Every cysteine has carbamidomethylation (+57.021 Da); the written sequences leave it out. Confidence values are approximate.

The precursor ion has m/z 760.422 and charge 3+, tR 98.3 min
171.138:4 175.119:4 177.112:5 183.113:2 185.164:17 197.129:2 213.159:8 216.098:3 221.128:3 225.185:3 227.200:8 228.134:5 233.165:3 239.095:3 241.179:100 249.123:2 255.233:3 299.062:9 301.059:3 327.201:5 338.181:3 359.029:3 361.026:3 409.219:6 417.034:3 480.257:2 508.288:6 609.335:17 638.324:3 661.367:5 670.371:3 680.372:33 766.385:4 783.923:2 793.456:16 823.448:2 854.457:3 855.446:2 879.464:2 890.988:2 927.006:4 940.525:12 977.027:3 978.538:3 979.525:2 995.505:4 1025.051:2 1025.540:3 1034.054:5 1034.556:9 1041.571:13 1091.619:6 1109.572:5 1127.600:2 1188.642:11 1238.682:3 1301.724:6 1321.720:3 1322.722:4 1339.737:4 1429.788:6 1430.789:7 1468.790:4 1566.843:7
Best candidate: VLNTATLHQLFTFLATVAYR, confident, 99%
Modified residues: none
Theoretical neutral mass: 2278.2474 Da
Bonds covered: 16 of 19
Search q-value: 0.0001
Measured neutral mass: 2278.244 Da
Fragment assignments: 175.119 y1; 338.181 y2; 409.219 y3; 508.288 y4; 609.335 y5; 680.372 y6; 793.456 y7; 940.525 y8; 1041.571 y9; 1188.642 y10; 1301.724 y11; 1429.788 y12; 1566.843 y13; 783.923 y13 2+; 890.988 y15 2+; 977.027 y17 2+; 1034.054 y18 2+; 213.159 b2; 327.201 b3; 978.538 b9; 1091.619 b10; 1238.682 b11; 1339.737 b12; 670.371 b12 2+; 1025.051 y18-H2O 2+; 1025.540 y18-NH3 2+; 1321.720 b12-H2O; 661.367 b12-H2O 2+; 1468.790 b13-H2O; 185.164 a2; 216.098 NT internal; 221.128 FT-CO internal; 228.134 LN internal; 249.123 FT internal; 480.257 TLHQ internal; 1034.556 y18 2+ 13C; 1322.722 b12-H2O 13C; 1430.789 y12 13C

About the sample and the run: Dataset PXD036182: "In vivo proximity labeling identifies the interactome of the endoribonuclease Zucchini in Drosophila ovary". Taxon: Drosophila melanogaster. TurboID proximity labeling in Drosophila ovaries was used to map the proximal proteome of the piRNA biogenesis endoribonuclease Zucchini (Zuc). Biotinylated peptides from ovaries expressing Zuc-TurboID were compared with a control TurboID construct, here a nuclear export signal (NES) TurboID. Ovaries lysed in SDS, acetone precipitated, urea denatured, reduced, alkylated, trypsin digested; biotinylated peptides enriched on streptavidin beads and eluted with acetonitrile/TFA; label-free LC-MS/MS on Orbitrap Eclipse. Conditions of this sample: material: ovary; genotype: transgenic Zucchini-TurboID; treatment: bait: Zucchini-TurboID; extract: streptavidin-enriched biotinylated peptides. For digestion, trypsin was used. Instrument: Orbitrap Eclipse, HCD.